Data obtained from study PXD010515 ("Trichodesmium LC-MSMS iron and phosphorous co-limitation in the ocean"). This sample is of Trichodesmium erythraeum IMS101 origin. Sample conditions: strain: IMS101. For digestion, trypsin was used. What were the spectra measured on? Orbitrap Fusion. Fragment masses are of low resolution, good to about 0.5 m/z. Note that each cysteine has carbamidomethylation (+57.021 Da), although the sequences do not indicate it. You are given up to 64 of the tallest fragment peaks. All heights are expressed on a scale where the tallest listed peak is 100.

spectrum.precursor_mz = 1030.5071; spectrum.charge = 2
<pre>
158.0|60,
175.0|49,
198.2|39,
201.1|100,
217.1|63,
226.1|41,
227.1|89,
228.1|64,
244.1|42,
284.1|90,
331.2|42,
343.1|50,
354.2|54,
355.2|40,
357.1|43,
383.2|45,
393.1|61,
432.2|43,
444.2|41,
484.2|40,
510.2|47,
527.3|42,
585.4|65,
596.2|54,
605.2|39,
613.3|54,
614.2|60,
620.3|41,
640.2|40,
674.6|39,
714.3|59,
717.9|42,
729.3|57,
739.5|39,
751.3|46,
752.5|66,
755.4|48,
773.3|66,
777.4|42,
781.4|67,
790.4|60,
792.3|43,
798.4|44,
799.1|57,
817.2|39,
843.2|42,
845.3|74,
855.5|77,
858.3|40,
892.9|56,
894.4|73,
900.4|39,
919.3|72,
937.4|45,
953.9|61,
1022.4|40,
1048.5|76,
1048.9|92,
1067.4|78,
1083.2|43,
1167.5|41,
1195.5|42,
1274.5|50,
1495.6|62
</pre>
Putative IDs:
* EAVTPQQM[Oxidation]QELVDMLSPK [75%]
* EAVTPQQMQELVDM[Oxidation]LSPK [15%]
Source protein: Septum site-determining protein MinD (Tery_3383, Q10Z40)
Protein positions: 95-112
Protein's organism: Trichodesmium erythraeum
Precursor neutral mass: 2059.000 Da
Fragment assignments (best match):
<pre>
158.0|60 "n/a",
175.0|49 "n/a",
198.2|39 "n/a",
201.1|100 "b2+",
217.1|63 "n/a",
226.1|41 "y2-H2O+",
227.1|89 "n/a",
228.1|64 "n/a",
244.1|42 "y2+",
284.1|90 "n/a",
331.2|42 "y3+",
343.1|50 "n/a",
354.2|54 "n/a",
355.2|40 "n/a",
357.1|43 "n/a",
383.2|45 "b4-H2O+",
393.1|61 "n/a",
432.2|43 "n/a",
444.2|41 "y4+",
484.2|40 "n/a",
510.2|47 "n/a",
527.3|42 "n/a",
585.4|65 "n/a",
596.2|54 "n/a",
605.2|39 "n/a",
613.3|54 "n/a",
614.2|60 "n/a",
620.3|41 "n/a",
640.2|40 "n/a",
674.6|39 "n/a",
714.3|59 "n/a",
717.9|42 "y12++",
729.3|57 "n/a",
739.5|39 "n/a",
751.3|46 "n/a",
752.5|66 "n/a",
755.4|48 "n/a",
773.3|66 "n/a",
777.4|42 "n/a",
781.4|67 "n/a",
790.4|60 "n/a",
792.3|43 "n/a",
798.4|44 "n/a",
799.1|57 "n/a",
817.2|39 "n/a",
843.2|42 "n/a",
845.3|74 "n/a",
855.5|77 "n/a",
858.3|40 "n/a",
892.9|56 "n/a",
894.4|73 "n/a",
900.4|39 "n/a",
919.3|72 "n/a",
937.4|45 "n/a",
953.9|61 "n/a",
1022.4|40 "n/a",
1048.5|76 "n/a",
1048.9|92 "n/a",
1067.4|78 "n/a",
1083.2|43 "n/a",
1167.5|41 "n/a",
1195.5|42 "n/a",
1274.5|50 "n/a",
1495.6|62 "n/a"
</pre>